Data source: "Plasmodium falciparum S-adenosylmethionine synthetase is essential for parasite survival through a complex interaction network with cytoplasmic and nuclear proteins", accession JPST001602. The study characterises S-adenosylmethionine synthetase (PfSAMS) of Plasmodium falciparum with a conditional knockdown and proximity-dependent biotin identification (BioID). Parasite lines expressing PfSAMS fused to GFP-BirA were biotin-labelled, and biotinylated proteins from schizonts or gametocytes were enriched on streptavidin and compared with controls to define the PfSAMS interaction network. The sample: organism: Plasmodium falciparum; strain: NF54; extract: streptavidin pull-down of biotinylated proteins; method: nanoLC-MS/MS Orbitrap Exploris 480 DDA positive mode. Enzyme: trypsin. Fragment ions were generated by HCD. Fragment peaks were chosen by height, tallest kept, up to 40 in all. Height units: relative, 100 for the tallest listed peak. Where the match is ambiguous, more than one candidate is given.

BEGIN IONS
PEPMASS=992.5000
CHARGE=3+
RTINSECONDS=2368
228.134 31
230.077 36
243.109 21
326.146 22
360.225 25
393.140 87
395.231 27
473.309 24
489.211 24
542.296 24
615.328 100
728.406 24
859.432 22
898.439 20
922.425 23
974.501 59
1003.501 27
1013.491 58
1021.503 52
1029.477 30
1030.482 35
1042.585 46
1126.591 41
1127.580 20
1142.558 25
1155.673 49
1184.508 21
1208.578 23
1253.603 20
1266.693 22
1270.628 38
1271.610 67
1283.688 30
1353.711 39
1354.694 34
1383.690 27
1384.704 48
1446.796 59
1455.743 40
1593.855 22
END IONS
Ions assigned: 395.23: y3, 542.30: y4, 1013.49: y8, 1126.59: y9, 1353.71: y11, 228.13: b2, 922.43: b8, 1021.50: b9, 1003.50: b9-H2O, 1208.58: b21-H2O++, 489.21: PYNN internal
Sequence: INDNNIHTVPYNNINLINEDIFFTK - 90%
PTMs: none; Molecular formula: C134H203N35O42; Calculated monoisotopic mass: 2974.4825 Da; Explained intensity: 26%; Bond coverage: 8 of 24; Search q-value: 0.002; Measured neutral mass: 2974.478 Da; Stretches of unproven order: I1-N2, D3-T8, P10-I14, N15-L16, N18-I21, F23-K25